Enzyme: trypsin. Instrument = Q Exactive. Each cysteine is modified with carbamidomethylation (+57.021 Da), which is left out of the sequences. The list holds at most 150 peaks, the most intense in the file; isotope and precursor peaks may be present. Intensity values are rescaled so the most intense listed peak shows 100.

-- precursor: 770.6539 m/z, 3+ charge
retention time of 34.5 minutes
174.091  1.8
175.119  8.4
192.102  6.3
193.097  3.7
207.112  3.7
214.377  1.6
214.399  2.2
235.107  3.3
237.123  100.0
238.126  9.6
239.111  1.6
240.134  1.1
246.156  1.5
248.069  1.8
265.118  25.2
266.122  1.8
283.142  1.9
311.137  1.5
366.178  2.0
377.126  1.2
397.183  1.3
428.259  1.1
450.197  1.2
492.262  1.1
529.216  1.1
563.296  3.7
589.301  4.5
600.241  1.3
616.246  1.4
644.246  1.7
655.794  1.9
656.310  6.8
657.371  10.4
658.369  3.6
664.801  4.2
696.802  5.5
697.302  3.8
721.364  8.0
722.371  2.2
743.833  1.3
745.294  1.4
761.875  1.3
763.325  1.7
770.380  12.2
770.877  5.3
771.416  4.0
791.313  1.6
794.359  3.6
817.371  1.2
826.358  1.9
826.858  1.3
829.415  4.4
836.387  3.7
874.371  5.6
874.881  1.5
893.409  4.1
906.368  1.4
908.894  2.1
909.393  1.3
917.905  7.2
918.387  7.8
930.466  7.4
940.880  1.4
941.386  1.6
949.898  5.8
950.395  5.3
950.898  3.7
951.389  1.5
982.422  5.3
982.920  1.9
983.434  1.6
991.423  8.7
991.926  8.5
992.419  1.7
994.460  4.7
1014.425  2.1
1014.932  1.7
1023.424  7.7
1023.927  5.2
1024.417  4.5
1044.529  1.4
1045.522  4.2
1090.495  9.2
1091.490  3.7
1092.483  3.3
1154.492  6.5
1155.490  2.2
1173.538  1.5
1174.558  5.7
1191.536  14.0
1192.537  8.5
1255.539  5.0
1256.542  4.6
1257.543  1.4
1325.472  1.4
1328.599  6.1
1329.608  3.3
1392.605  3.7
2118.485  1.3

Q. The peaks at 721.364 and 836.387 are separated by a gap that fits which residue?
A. That is a gap of 115.023, so it matches aspartate (D) (residue mass 115.027).

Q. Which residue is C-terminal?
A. R, arginine.

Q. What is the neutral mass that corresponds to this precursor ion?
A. 2308.940 Da. Working: subtract the proton mass 1.00728 from the m/z, then multiply by 3.

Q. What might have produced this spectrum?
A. TYFSCTSAHTCTGDGTAM(+15.99)VAR
Certainty: 90%
Lower-ranked matches: -

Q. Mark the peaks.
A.
m/z 175.119: y1
m/z 207.112: FS-CO internal
m/z 235.107: FS internal
m/z 237.123: a2
m/z 238.126: a2 isotope
m/z 246.156: y2
m/z 248.069: SC internal
m/z 265.118: b2
m/z 266.122: b2 isotope
m/z 283.142: YF-CO internal
m/z 311.137: YF internal
m/z 397.183: TSAH internal
m/z 428.259: y4-CH4SO
m/z 492.262: y4
m/z 563.296: y5
m/z 657.371: y7-CH4SO
m/z 658.369: y7-CH4SO isotope
m/z 664.801: y13-CH4SO^2
m/z 696.802: y13^2
m/z 697.302: y13^2 isotope
m/z 721.364: y7
m/z 722.371: y7 isotope
m/z 794.359: y16-CH4SO^2
m/z 826.358: y16^2
m/z 826.858: y16^2 isotope
m/z 829.415: y9-CH4SO
m/z 836.387: y8
m/z 874.371: y17-CH4SO^2
m/z 893.409: y9
m/z 906.368: y17^2
m/z 930.466: y10-CH4SO
m/z 940.880: y18-H2O^2
m/z 941.386: y18-H2O^2 isotope
m/z 949.898: y18^2
m/z 950.395: y18^2 isotope
m/z 950.898: y18^2 2nd isotope
m/z 991.423: y19-CH4SO^2
m/z 991.926: y19-CH4SO^2 isotope
m/z 992.419: y19-CH4SO^2 2nd isotope
m/z 994.460: y10
m/z 1014.425: y19-H2O^2
m/z 1014.932: y19-H2O^2 isotope
m/z 1023.424: y19^2
m/z 1023.927: y19^2 isotope
m/z 1090.495: y11-CH4SO
m/z 1091.490: y11-CH4SO isotope
m/z 1154.492: y11
m/z 1155.490: y11 isotope
m/z 1191.536: y12-CH4SO
m/z 1192.537: y12-CH4SO isotope
m/z 1255.539: y12
m/z 1256.542: y12 isotope
m/z 1257.543: y12 2nd isotope
m/z 1328.599: y13-CH4SO
m/z 1329.608: y13-CH4SO isotope
m/z 1392.605: y13

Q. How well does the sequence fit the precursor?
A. m/z (calc) = 770.6576; error = -4.9 ppm.